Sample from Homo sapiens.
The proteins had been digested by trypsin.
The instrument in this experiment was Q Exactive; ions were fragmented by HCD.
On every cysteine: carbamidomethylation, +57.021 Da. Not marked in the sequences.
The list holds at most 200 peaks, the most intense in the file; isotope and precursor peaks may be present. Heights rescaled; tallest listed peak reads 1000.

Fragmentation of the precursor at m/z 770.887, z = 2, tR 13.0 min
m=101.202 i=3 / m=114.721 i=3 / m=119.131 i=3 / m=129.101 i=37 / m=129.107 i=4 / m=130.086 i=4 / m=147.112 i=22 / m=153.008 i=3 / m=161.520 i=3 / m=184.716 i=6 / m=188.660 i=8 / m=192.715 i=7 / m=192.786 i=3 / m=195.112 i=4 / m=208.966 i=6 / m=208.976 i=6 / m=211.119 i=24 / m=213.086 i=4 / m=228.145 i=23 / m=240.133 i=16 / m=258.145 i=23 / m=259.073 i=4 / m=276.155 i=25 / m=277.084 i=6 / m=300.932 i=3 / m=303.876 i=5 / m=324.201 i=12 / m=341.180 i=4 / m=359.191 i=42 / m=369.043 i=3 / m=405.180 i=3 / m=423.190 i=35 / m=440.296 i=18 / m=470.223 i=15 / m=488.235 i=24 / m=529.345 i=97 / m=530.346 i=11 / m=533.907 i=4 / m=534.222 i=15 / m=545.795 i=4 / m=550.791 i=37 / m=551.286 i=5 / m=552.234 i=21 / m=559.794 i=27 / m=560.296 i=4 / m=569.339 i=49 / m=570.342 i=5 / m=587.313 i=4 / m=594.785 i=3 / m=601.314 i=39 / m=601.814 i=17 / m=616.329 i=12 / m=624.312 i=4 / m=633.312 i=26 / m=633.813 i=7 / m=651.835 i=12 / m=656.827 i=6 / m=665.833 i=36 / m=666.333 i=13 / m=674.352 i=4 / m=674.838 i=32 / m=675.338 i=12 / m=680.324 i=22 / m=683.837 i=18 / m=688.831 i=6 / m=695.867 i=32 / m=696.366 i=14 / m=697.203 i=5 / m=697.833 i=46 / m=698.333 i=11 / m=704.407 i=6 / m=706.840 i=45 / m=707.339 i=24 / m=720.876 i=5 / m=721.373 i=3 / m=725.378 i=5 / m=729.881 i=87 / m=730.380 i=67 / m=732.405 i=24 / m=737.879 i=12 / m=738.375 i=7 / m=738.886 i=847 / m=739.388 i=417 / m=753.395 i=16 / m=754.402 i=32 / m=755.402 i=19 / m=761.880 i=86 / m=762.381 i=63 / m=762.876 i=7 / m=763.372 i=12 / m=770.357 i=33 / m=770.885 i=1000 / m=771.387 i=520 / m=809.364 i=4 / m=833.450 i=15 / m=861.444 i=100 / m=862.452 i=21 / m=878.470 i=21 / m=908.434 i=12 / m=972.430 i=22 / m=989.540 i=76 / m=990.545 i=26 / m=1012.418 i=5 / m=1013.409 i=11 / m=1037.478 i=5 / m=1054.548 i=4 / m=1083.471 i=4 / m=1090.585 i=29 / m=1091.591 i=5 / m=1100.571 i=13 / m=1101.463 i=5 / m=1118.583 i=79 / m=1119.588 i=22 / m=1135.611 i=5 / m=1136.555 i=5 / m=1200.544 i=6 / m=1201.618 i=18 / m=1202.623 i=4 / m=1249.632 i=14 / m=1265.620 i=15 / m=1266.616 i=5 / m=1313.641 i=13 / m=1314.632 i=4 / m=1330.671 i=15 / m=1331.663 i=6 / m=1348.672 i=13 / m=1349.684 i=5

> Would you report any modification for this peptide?
The answer is yes: oxidation on M10.

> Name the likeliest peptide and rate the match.
ARIVEYEKEM[Oxidation]EK 99%

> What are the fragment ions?
129.101 y1-18, 130.086 y1-17, 147.112 y1, 211.119 b2-17, 228.145 b2, 258.145 y2-18, 276.155 y2, 324.201 b3-17, 359.191 y3-64, 405.180 y3-18, 423.190 y3, 440.296 b4, 488.235 y4-64, 534.222 y4-18, 550.791 b9-18^2+, 551.286 b9-17^2+, 552.234 y4, 559.794 b9^2+, 560.296 b9^2+ 13C, 569.339 b5, 570.342 b5 13C, 616.329 y5-64, 624.312 b10-18^2+, 633.312 b10^2+, 633.813 b10^2+ 13C, 680.324 y5, 688.831 b11-18^2+, 697.833 b11^2+, 698.333 b11^2+ 13C, 704.407 a6, 732.405 b6, 738.886 prec-64^2+, 739.388 prec-64^2+ 13C, 761.880 prec-18^2+, 762.381 prec-18^2+ 13C, 762.876 prec-18^2+ 13C2, 763.372 prec-18^2+ 13C3, 770.885 prec^2+, 771.387 prec^2+ 13C, 809.364 y6, 833.450 a7, 861.444 b7, 862.452 b7 13C, 908.434 y7-64, 972.430 y7, 989.540 b8, 990.545 b8 13C, 1037.478 y8-64, 1083.471 y8-18, 1090.585 a9, 1091.591 a9 13C, 1100.571 b9-18, 1118.583 b9, 1119.588 b9 13C, 1200.544 y9, 1201.618 b10-64, 1202.623 b10-64 13C, 1249.632 y10-64, 1265.620 b10, 1266.616 b10 13C

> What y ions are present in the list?
y1, y2, y3, y4, y5, y6, y7 and y9.

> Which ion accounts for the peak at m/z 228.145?
The m/z 228.145 peak is b2, meaning the first 2 residues (AR), charge 1+.

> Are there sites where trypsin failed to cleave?
2 (after R2 and K8).